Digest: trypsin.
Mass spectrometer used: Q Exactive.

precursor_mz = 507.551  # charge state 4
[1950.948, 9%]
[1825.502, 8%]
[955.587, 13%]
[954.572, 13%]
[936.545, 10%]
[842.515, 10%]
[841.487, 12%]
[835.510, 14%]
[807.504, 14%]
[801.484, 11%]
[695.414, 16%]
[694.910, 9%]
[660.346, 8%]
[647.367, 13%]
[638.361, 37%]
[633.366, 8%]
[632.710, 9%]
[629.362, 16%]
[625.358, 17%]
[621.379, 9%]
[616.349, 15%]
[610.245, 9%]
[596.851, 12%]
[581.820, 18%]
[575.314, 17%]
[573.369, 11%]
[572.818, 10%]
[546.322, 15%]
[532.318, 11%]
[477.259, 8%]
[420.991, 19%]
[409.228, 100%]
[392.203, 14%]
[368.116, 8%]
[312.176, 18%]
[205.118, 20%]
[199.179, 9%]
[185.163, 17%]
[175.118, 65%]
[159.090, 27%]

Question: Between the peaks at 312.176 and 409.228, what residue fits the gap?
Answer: The spacing of 97.052 matches proline (P), whose residue mass is 97.053.

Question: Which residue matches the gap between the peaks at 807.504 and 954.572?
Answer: The separation is 147.068, consistent with phenylalanine (F) at residue mass 147.068.

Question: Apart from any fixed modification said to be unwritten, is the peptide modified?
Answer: None.

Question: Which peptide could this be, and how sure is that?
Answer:
1. IPIRDIVFHTTLLVPHR (99%)

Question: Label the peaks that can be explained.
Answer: 175.118 = y1, 312.176 = y2, 409.228 = y3, 205.118 = y3(2+), 621.379 = y5, 835.510 = y7, 807.504 = b7, 954.572 = b8, 546.322 = b9(2+), 647.367 = b11(2+), 392.203 = y3-NH3, 638.361 = b11-H2O(2+)

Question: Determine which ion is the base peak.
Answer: What appears at m/z 409.228 is y3, namely the last 3 residues (PHR), charge 1+.

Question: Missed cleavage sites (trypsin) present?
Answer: Cleavage did not occur after R4; the total is 1.

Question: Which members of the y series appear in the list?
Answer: y1, y2, y3, y5 and y7.